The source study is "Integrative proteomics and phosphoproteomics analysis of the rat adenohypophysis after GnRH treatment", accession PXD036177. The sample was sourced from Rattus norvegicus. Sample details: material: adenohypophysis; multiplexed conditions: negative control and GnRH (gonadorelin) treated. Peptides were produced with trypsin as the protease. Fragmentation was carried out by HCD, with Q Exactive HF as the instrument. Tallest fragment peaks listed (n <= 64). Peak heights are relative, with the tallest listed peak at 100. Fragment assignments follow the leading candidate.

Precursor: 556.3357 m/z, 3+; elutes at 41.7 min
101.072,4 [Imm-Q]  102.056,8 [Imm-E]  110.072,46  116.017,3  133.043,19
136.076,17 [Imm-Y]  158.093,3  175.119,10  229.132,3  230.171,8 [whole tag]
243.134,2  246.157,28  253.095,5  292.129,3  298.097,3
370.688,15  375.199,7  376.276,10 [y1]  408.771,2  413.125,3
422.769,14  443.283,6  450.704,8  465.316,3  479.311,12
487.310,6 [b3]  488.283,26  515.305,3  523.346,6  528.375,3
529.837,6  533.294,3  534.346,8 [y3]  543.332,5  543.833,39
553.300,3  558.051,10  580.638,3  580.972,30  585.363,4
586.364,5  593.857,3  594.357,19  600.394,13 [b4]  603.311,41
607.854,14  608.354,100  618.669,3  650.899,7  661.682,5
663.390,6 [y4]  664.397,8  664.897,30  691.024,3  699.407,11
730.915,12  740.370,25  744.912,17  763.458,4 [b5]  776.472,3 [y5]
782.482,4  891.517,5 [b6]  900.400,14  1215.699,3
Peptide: (tmt)-TGVIYQIEGTK(tmt) [90%]
PTMs: a TMT 6/10/11-plex tag on the N-terminus and a TMT 6/10/11-plex tag on K11; Elemental formula: C70[13C]8H129N15[15N]2O22; Error: +8.7 ppm; Matched intensity: 12%; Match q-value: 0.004; Protein: Soluble calcium-activated nucleotidase 1 (Cant1, Q8K4Y7); Organism: Rattus norvegicus; Neutral mass: 1665.985 Da; Residues whose order the peaks leave open: T1-V3, G9-T10